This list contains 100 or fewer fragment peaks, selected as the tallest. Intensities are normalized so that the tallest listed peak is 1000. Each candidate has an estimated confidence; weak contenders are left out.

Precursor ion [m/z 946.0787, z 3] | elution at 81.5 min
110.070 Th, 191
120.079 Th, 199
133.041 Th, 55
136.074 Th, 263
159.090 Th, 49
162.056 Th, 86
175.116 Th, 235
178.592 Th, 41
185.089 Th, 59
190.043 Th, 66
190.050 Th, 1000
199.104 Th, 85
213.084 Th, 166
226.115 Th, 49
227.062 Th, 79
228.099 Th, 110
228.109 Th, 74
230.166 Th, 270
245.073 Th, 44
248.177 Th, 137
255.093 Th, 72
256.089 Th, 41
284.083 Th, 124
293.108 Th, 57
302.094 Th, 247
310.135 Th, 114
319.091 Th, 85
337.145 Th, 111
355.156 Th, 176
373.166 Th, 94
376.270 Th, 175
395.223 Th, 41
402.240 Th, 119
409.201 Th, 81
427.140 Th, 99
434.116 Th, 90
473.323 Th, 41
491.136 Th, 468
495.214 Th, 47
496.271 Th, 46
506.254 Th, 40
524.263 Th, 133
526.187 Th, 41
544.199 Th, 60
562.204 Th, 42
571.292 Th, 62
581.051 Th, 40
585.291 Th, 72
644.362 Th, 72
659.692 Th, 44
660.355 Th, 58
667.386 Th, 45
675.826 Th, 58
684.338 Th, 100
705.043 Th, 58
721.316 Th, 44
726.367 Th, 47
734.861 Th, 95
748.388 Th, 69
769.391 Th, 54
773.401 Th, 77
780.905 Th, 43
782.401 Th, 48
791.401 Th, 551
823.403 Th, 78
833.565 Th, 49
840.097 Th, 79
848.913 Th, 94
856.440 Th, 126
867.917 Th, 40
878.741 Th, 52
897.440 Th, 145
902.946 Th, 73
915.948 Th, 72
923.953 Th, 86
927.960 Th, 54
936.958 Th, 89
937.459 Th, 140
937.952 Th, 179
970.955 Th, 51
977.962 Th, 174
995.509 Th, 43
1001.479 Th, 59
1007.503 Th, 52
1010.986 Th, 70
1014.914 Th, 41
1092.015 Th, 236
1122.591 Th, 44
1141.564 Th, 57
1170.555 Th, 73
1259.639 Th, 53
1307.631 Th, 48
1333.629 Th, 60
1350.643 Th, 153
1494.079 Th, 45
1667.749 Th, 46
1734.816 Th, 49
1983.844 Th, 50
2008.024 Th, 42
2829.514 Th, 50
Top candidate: (ac)-M(ox)EDGVYEPPDLTPEERM(ox)ELENIR [0.90]
Elemental formula: C119H186N30O46S2
Calculated mass: 2835.2579 Da
Mass error: -15.4 ppm
Intensity explained: 41%
Bond coverage: 10 of 22
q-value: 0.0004
Protein: Cytohesin-2 (Cyth2, P63034)
Residues: 1-23
Organism: Mus musculus
Observed mass: 2835.214 Da
Order not fixed by the main ion series: V5-E7, P8-D10, L11-M17, L19-E20, N21-I22
Fragment annotation: y1 (175.116) | y3 (402.240) | y5 (644.362) | y6 (773.401) | y13^2+ (823.403) | y16^2+ (977.962) | b1 (190.050) | b2 (319.091) | b3 (434.116) | b4 (491.136) | y7-CH4SO (856.440) | y13-CH4SO^2+ (791.401) | b2-CH4SO (255.093) | b4-CH4SO (427.140) | a1 (162.056) | internal-EDG-H2O (284.083) | internal-EDG (302.094) | internal-PPD (310.135) | internal-PPDLT (524.263) | Y immonium (136.074)

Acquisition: The sample originates from Mus musculus. Conditions of this sample: run type: fraction series; material: striatum; mixed conditions: vehicle + L-dopa and sitagliptin + L-dopa; fraction: fraction 07. Digestion enzyme: trypsin. Measured on Orbitrap Exploris 240 (HCD).